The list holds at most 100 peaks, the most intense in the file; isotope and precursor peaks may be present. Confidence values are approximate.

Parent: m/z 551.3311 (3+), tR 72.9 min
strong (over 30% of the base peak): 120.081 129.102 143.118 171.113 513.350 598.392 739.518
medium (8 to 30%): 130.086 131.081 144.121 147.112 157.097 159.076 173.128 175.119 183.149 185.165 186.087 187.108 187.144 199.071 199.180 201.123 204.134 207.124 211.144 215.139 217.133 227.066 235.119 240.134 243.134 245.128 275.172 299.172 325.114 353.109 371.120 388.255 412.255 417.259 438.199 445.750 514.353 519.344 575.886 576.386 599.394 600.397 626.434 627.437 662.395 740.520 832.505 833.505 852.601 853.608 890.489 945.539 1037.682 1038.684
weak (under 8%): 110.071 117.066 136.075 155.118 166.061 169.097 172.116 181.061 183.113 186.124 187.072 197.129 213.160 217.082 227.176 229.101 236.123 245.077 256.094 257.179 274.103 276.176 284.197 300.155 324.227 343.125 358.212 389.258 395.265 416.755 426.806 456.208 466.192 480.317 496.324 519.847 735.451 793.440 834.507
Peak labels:
175.119,y1
217.082,a2
227.066,b2-H2O
245.077,b2
257.179,y4++
274.103,a3
284.197,int. ILG
299.172,int. LGQ
324.227,int. LLP
371.120,b4-H2O
412.255,int. ILGQ
426.806,y7++
496.324,y4-NH3
513.350,y4
514.353,y4 M+1
519.344,y9++
519.847,y9++ M+1
575.886,y10++
576.386,y10++ M+1
626.434,y5
627.437,y5 M+1
739.518,y6
740.520,y6 M+1
852.601,y7
853.608,y7 M+1
1037.682,y9
1038.684,y9 M+1
Peptide call: EDGSILGQLLLPLKR
Certainty: 99%
Modified residues: none; Precursor mass error: +2.8 ppm; Share of listed intensity explained: 27%; Cleavages seen: 8 of 14; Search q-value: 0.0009

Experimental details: The digestion used trypsin. The instrument was Orbitrap Exploris 480, and the fragmentation method was HCD.